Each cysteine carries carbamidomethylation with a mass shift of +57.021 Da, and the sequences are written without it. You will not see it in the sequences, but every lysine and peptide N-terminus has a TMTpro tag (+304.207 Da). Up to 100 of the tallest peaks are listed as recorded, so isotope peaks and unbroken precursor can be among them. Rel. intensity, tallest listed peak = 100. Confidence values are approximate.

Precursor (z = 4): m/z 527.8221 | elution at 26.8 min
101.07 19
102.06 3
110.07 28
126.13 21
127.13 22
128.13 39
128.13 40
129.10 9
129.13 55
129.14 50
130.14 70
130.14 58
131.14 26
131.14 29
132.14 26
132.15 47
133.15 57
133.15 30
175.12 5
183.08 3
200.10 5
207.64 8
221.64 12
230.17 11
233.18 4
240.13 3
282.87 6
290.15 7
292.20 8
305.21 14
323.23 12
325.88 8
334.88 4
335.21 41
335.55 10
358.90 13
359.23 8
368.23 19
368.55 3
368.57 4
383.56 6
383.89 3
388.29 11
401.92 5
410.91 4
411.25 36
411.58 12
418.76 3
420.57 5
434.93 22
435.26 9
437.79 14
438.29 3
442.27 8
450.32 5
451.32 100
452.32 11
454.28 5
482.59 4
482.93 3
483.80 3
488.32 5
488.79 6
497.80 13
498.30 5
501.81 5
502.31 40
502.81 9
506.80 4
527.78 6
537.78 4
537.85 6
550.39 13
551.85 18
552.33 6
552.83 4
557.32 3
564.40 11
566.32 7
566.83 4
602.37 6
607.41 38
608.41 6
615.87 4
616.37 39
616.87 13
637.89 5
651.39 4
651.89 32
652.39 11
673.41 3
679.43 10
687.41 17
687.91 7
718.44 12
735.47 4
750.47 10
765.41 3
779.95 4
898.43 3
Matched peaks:
m/z 101.07: Imm-Q
m/z 102.06: Imm-E
m/z 110.07: Imm-H
m/z 126.13: reporter ion
m/z 127.13: reporter ion
m/z 128.13: reporter ion
m/z 128.13: reporter ion
m/z 129.13: reporter ion
m/z 129.14: reporter ion
m/z 130.14: reporter ion
m/z 130.14: reporter ion
m/z 131.14: reporter ion
m/z 131.14: reporter ion
m/z 132.14: reporter ion
m/z 132.15: reporter ion
m/z 133.15: reporter ion
m/z 133.15: reporter ion
m/z 200.10: internal AQ
m/z 221.64: b1²⁺
m/z 292.20: b2³⁺
m/z 305.21: tag ion
m/z 335.21: b3³⁺
m/z 335.55: b3³⁺ iso1
m/z 368.23: y4²⁺
m/z 411.25: b5³⁺
m/z 411.58: b5³⁺ iso1
m/z 434.93: b6³⁺
m/z 435.26: b6³⁺ iso1
m/z 437.79: b2²⁺
m/z 438.29: b2²⁺ iso1
m/z 442.27: b1
m/z 451.32: y1
m/z 452.32: y1 iso1
m/z 502.31: b3²⁺
m/z 502.81: b3²⁺ iso1
m/z 550.39: y2
m/z 551.85: b4²⁺
m/z 607.41: y3
m/z 608.41: y3 iso1
m/z 616.37: b5²⁺
m/z 616.87: b5²⁺ iso1
m/z 651.89: b6²⁺
m/z 652.39: b6²⁺ iso1
m/z 687.41: b7²⁺
m/z 687.91: b7²⁺ iso1
m/z 718.44: y4-NH3
m/z 735.47: y4
m/z 779.95: b9²⁺
Ranking:
- HKEVEAAQGVK | 0.99
Modifications: only the fixed ones
Formula: C75[13C]21H161N19[15N]6O26
Monoisotopic mass: 2107.2571 Da
Mass error: +1.0 ppm
Bond coverage: 10 of 10
From protein: Eukaryotic translation initiation factor 5B (EIF5B, O60841)
Organism: Homo sapiens
Measured neutral mass: 2107.259 Da
Order taken from the database: none

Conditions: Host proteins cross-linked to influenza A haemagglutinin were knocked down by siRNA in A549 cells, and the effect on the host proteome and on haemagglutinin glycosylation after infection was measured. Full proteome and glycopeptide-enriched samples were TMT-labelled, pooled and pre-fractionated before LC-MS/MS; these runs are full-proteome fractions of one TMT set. Recorded for this sample: organism: Homo sapiens; influenza A virus; strain: A549; material: cells; fraction: F13. The proteins were cleaved with trypsin. Fragmentation type: HCD.